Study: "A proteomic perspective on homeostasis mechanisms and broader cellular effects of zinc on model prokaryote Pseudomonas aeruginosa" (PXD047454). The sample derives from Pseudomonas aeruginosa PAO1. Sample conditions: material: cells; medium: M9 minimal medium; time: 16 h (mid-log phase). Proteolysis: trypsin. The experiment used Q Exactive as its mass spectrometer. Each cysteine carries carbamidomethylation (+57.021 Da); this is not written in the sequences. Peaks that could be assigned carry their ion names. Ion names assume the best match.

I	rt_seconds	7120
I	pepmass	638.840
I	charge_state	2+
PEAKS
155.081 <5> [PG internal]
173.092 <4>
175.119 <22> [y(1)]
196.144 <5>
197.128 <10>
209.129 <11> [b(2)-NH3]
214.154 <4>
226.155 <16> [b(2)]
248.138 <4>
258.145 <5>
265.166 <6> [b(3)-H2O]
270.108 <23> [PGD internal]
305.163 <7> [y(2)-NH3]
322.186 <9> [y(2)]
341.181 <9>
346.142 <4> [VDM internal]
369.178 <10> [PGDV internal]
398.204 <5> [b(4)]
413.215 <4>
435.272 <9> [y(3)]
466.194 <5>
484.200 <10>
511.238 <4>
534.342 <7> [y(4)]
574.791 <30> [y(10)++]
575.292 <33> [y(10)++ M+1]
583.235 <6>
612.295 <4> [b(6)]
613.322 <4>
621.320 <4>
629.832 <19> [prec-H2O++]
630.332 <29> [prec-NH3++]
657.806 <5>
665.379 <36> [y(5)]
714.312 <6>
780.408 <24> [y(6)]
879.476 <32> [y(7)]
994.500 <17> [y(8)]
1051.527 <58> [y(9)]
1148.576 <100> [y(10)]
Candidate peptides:
1. KPGDVDMVIFR - secure
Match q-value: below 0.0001; Source protein: Isocitrate dehydrogenase [NADP] (icd, Q02NB5); Residues: 145-155; Residues the ladder does not order: none